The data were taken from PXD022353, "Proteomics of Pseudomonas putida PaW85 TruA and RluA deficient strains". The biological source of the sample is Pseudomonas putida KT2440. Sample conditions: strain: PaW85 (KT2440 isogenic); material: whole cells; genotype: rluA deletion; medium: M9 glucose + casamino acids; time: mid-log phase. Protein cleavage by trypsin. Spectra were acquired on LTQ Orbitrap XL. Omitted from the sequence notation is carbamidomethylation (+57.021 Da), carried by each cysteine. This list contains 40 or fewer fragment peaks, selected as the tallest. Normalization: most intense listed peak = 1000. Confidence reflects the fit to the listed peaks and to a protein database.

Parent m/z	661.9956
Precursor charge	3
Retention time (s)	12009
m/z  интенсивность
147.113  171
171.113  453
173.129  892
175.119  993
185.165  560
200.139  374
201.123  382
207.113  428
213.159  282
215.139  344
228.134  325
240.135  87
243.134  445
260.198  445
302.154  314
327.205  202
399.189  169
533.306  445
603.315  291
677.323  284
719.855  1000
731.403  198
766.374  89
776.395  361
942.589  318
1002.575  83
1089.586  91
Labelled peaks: 719.855 b14++; 175.119 y1; 171.113 b2; 776.395 y14++; 302.154 b3; 603.315 y5; 731.403 y6; 1089.586 y10; 1002.575 y9
Shortlist:
* LGMMLSMMSGTIKGEIER [secure, 99%]
Formula: C82H146N22O26S4; Explained intensity: 38%; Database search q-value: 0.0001; Taxon: Pseudomonas putida; Measured neutral mass: 1982.965 Da; Order not fixed by the main ion series: L1-G2, L5-M8, G10-I12, E15-E17